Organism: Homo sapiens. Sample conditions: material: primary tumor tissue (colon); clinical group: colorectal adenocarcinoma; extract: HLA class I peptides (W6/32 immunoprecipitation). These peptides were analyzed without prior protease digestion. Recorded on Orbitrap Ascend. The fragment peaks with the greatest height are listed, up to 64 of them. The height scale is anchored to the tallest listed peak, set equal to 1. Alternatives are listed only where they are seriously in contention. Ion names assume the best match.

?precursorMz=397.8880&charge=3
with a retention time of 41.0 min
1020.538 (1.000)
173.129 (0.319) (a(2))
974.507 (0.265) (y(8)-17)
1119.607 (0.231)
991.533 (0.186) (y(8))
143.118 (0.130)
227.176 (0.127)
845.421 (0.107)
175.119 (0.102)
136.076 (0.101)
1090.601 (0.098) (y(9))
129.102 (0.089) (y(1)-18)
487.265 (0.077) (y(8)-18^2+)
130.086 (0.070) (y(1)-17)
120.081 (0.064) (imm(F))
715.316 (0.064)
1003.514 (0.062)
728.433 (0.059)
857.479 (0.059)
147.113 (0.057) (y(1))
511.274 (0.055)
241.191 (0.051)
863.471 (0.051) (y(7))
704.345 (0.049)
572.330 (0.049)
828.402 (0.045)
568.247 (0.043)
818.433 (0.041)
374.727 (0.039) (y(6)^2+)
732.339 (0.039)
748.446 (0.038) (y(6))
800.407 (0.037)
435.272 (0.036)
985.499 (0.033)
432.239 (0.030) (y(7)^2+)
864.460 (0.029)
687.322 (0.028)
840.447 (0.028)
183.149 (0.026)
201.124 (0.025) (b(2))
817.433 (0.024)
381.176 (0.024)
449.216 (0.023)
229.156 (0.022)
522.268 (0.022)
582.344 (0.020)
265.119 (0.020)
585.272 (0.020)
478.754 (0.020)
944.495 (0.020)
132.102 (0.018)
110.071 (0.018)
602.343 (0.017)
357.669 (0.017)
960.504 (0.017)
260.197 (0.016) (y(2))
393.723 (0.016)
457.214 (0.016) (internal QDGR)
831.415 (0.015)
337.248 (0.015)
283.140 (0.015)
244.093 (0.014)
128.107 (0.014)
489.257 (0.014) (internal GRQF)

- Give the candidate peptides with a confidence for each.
  - TVQDGRQFLK (very strong)
Apparently also in the isolation window: AVYERHFLR (3+), giving 175.12: y(1); 435.27: y(3); 572.33: y(4); 728.43: y(5); 857.48: y(6); 1020.54: y(7); 1119.61: y(8)